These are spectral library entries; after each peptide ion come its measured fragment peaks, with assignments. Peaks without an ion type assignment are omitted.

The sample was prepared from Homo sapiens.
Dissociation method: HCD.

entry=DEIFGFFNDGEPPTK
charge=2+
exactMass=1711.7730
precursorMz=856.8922
120.081 12 [immonium F]
129.102 2 [y1-H2O+]
147.112 3 [y1+]
177.101 1 [internal FG-CO]
205.096 2 [internal FG]
217.082 17 [a2+]
233.164 4 [internal IF-CO]
245.076 69 [b2+]
261.161 2 [internal IF]
330.166 4 [a3+]
345.214 10 [y3+]
352.164 3 [internal FGF]
358.160 27 [b3+]
424.256 4 [y4-H2O+]
442.265 100 [y4+]
505.233 3 [b4+]
562.251 3 [b5+]
628.327 15 [y6+]
743.367 4 [y7+]
1004.469 30 [y9+]
1151.538 10 [y10+]
1208.550 33 [y11+]
1355.615 20 [y12+]
//
Confidence: 0.99

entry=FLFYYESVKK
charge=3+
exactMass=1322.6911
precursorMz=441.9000
120.081 100 [immonium F]
129.102 13 [y1-H2O+]
130.086 2 [y1-NH3+]
136.076 39 [immonium Y]
147.113 5 [y1+]
228.171 1 [internal VK]
233.165 46 [a2+]
257.197 1 [y2-H2O+]
258.181 1 [y2-NH3+]
261.160 11 [b2+]
275.207 9 [y2+]
283.144 35 [internal FY-CO]
293.115 1 [internal YE]
299.140 6 [internal YY-CO]
311.139 9 [internal FY]
327.134 1 [internal YY]
362.135 3 [internal YES-H2O]
374.276 1 [y3+]
377.209 1 [y6++]
380.146 2 [internal YES]
408.229 2 [b3+]
424.226 1 [internal LFY]
456.178 1 [internal YYE]
458.743 5 [y7++]
461.308 11 [y4+]
474.201 1 [internal FYY]
479.215 1 [internal YESV]
532.276 6 [y8++]
572.338 4 [y5-H2O+]
590.353 14 [y5+]
753.414 39 [y6+]
916.479 18 [y7+]
1063.539 1 [y8+]
//
Confidence: 0.90

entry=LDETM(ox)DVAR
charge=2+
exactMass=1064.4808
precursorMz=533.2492
143.119 5 [internal VA-CO]
171.113 4 [internal VA]
175.120 18 [y1+]
201.124 52 [a2+]
229.119 89 [b2+]
245.076 6 [internal DE]
246.156 35 [y2+]
345.225 18 [y3+]
346.128 3 [internal DET]
354.672 4 [y6++]
358.160 21 [b3+]
410.185 15 [y7-H2O++]
419.194 13 [y7++]
441.202 4 [b4-H2O+]
459.205 7 [b4+]
460.250 35 [y4+]
467.701 8 [y8-H2O++]
476.709 8 [y8++]
501.247 16 [precursor-CH4SO++]
524.244 73 [precursor-H2O++]
607.288 43 [y5+]
644.337 8 [y6-CH4SO+]
708.334 69 [y6+]
773.383 15 [y7-CH4SO+]
819.372 8 [y7-H2O+]
837.379 100 [y7+]
888.407 5 [y8-CH4SO+]
934.405 6 [y8-H2O+]
952.405 97 [y8+]
//
Confidence: 0.99

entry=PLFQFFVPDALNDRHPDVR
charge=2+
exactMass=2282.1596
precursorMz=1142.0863
101.071 1 [immonium Q]
110.071 3 [immonium H]
120.081 6 [immonium F]
158.092 1 [y1-NH3+]
175.119 15 [y1+]
183.149 5 [a2+]
211.143 7 [b2+]
257.161 2 [y2-NH3+]
274.187 100 [y2+]
276.134 3 [internal FQ]
295.144 1 [internal FF]
358.212 4 [b3+]
423.203 4 [internal FQF]
486.269 13 [b4+]
506.247 2 [internal DRHP]
596.812 9 [y10++]
605.339 3 [a5+]
623.323 7 [y5+]
633.340 6 [b5+]
752.412 3 [a6+]
779.425 16 [y6+]
780.416 10 [b6+]
825.913 1 [y14++]
879.474 9 [b7+]
1037.020 2 [y17++]
1091.545 3 [b9+]
1133.092 5 [precursor-H2O++]
1133.576 12 [precursor-NH3++]
1174.606 2 [y10-H2O+]
1192.615 12 [y10+]
1387.662 8 [y12-NH3+]
1404.684 3 [y12+]
1486.742 2 [b13-H2O+]
1504.734 2 [b13+]
1992.957 2 [b17-NH3+]
//
Confidence: 0.99